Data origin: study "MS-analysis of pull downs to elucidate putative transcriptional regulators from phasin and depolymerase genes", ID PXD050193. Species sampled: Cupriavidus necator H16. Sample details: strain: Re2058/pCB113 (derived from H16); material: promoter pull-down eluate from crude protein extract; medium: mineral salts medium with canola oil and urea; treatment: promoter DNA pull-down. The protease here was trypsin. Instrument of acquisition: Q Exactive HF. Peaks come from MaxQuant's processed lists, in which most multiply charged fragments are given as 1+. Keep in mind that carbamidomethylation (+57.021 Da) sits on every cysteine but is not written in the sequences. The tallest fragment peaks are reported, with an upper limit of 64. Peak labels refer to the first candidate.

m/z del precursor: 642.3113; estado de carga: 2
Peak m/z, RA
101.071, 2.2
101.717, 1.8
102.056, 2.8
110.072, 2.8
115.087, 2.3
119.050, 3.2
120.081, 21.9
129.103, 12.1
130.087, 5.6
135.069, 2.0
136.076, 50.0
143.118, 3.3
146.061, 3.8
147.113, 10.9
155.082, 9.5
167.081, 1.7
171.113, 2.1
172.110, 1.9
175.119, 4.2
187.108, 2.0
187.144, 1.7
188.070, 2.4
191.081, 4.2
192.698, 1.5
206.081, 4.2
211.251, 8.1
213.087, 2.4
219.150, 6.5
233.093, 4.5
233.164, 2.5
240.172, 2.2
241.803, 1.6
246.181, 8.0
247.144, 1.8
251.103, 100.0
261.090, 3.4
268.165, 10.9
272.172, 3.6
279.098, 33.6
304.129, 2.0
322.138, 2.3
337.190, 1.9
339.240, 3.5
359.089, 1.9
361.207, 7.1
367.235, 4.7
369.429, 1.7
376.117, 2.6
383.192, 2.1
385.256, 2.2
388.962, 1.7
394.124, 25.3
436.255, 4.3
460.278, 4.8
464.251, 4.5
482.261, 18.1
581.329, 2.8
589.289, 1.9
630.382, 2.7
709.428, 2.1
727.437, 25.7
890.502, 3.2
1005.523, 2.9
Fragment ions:
y(1) +K 147.113
y(2) +V 246.181
y(3) +D 361.207
y(4) +V 460.278
y(6) +GL 630.382
y(7) +P 727.437
y(8) +Y 890.502
y(9) +D 1005.523
b(2) +DY 279.098
b(3) +D 394.124
y(1)-H2O 129.103
y(1)-NH3 130.087
y(7)-H2O 709.428
b(2)-H2O 261.090
b(3)-H2O 376.117
a(2) 251.103
int. GL-CO 143.118
int. PG 155.082
int. GL 171.113
int. PGL 268.165
int. PGLV 367.235
int. PGLVD 482.261
int. PGLVDV 581.329
immonium Y 136.076
Interpretation: DYDYPGLVDVK
How sure: 0.99
Other candidates: none
Mods: none; Formula: C59H86N12O20; Calculated mass: 1282.6081 Da; Error: -0.1 ppm; Bonds covered: 8 of 10; Source protein: Flavohemoprotein (hmp, P39662); Precursor neutral mass: 1282.608 Da; Order not shown by the fragments: D1-Y2, G6-L7